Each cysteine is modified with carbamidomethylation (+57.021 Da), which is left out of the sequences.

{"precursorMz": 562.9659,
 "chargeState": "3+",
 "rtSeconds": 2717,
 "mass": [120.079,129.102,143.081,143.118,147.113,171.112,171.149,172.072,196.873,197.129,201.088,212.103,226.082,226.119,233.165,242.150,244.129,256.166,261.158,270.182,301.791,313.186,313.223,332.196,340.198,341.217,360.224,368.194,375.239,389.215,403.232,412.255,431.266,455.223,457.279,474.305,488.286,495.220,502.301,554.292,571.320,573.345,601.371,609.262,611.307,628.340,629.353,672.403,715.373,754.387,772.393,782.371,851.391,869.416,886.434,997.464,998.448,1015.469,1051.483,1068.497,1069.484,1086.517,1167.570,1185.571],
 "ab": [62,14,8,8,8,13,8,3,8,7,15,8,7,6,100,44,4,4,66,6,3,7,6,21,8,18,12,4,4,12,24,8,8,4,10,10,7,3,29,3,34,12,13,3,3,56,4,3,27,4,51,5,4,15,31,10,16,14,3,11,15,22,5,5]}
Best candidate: FIAAVVAENGSGPNVNK
Reliability: 99%
Chemical formula: C74H119N21O24
Calculated mass: 1685.8737 Da
Error: +1.3 ppm
Cleavages seen: 13 of 16
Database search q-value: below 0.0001
Protein match: Profilin (SMACR_00958, A0A8S8ZRR2)
Position in protein: 46-62
Peaks accounted for: {"120.079": "imm(F)", "129.102": "y1-H2O", "143.081": "int(AA)", "143.118": "int(AV-CO)", "147.113": "y1", "171.112": "int(AV)", "172.072": "int(NG)", "201.088": "int(AE)", "212.103": "int(PN)", "233.165": "a2", "242.150": "int(AAV)", "244.129": "y2-NH3", "256.166": "int(IAA)", "261.158": "b2", "270.182": "int(AVV)", "332.196": "b3", "341.217": "int(AAVV)", "360.224": "y3", "368.194": "int(GPNV)", "375.239": "a4", "403.232": "b4", "474.305": "a5", "502.301": "b5", "554.292": "y5-NH3", "571.320": "y5", "601.371": "b6", "611.307": "y6-NH3", "628.340": "y6", "672.403": "b7", "715.373": "y7", "754.387": "y8-H2O", "772.393": "y8", "869.416": "y9-NH3", "886.434": "y9", "997.464": "y10-H2O", "998.448": "y10-NH3", "1015.469": "y10", "1068.497": "y11-H2O", "1069.484": "y11-NH3", "1086.517": "y11", "1167.570": "y12-H2O", "1185.571": "y12"}

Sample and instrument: Sample: Sordaria macrospora. Sample conditions: strain: R19027 (wild type); genotype: wild type; genome: PRJNA391581; material: mycelium; time: 7 days; medium: BMM liquid medium; method: trypsin digestion, pH 8. The enzyme used for digestion was trypsin.